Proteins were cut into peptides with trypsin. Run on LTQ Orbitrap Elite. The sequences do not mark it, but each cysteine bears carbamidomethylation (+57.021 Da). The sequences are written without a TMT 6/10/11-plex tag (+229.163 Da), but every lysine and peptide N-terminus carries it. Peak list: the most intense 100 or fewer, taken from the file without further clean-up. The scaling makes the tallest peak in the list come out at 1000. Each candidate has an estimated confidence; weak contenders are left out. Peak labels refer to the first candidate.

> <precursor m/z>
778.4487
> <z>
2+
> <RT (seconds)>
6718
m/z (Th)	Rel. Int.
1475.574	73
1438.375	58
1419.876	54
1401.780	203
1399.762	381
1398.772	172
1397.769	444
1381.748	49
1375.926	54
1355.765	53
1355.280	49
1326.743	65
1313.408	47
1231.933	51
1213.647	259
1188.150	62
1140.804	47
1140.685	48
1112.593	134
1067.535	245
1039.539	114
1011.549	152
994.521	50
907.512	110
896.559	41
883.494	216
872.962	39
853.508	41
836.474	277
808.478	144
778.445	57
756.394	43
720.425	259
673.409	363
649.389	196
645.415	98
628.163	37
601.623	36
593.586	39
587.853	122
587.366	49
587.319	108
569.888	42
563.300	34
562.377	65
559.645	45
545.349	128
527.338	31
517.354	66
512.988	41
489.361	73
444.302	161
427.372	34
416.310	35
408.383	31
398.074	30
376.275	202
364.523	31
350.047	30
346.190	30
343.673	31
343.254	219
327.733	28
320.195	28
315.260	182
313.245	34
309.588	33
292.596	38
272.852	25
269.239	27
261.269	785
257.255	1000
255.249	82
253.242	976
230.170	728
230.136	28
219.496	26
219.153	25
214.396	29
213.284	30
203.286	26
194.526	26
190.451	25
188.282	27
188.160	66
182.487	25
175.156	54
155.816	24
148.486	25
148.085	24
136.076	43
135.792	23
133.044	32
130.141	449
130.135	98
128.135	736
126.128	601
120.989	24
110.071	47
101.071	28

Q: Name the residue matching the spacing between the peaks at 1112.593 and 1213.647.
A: The peaks are 101.054 apart, matching threonine (T) with residue mass 101.048.

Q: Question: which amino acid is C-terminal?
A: Lysine (K)

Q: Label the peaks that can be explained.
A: 128.14 (reporter ion); 230.17 (cleaved tag); 126.13 (reporter ion); 130.14 (reporter ion); 673.41 (b4); 836.47 (b5); 1213.65 (y8); 720.43 (y4); 1067.54 (b7); 343.25 (b1); 883.49 (y5); 376.28 (y1); 649.39 (y3); 315.26 (a1); 444.30 (b2); 1011.55 (y6); 808.48 (a5); 1112.59 (y7); 545.35 (b3); 1039.54 (a7); 907.51 (b6); 130.14 (reporter ion); 645.42 (a4); 489.36 (y2); 517.35 (a3); 778.45 (parent 2+); 994.52 (y6-NH3); 136.08 (Y immonium); 416.31 (a2); 133.04 (C(cam) immonium); 527.34 (b3-H2O); 101.07 (Q immonium)

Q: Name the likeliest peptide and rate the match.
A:
- LTTQYACIK [99%]

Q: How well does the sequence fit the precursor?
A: We calculate m/z 778.4495, so the error is -1.1 ppm.